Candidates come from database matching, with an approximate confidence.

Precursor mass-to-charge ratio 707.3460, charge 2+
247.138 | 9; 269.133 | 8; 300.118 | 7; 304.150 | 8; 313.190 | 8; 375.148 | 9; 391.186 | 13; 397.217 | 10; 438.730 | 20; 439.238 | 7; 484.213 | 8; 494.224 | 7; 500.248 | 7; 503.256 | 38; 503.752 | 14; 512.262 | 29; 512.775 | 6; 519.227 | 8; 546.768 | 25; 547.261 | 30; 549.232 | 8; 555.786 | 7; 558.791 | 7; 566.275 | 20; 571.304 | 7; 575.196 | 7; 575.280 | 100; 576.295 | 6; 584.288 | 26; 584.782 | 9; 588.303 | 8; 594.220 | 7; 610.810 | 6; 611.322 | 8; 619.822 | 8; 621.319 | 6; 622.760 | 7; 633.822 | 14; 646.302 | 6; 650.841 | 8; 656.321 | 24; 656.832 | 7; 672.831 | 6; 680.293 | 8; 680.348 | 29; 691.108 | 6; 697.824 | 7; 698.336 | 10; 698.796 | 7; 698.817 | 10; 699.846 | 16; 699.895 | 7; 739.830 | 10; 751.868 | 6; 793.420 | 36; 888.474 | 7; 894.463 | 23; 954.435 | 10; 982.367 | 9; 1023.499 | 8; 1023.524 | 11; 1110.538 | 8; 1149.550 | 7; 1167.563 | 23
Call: HQATLELTESGVE (very strong)
Modifications: none
Chemical formula: C59H96N16O24
Calculated monoisotopic mass: 1412.6783 Da
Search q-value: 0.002
Protein's organism: Bos taurus
Observed mass: 1412.677 Da
Peptide ends: one end was not made by the enzyme
Annotated peaks:
ion	m/z
y3 +GVE	304.150
y4 +S	391.186
b6	680.348
b7 +L	793.420
b7^2	397.217
b8 +T	894.463
b9 +E	1023.499
b9^2	512.262
b10 +S	1110.538
b10^2	555.786
b11 +G	1167.563
b11^2	584.288
b12^2 +V	633.822
b8-H2O^2	438.730
b9-H2O^2	503.256
b9-NH3^2	503.752
b10-H2O^2	546.768
b10-NH3^2	547.261
b11-H2O	1149.550
b11-H2O^2	575.280
precursor-H2O^2	698.336

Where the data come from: This sample is of Bos taurus origin. Conditions of this sample: material: feces; setting: rewilded free-ranging herd, forest and coastal foraging; extract: microbial cell protein, in-gel tryptic digest. Digested with trypsin. MS instrument: timsTOF Pro.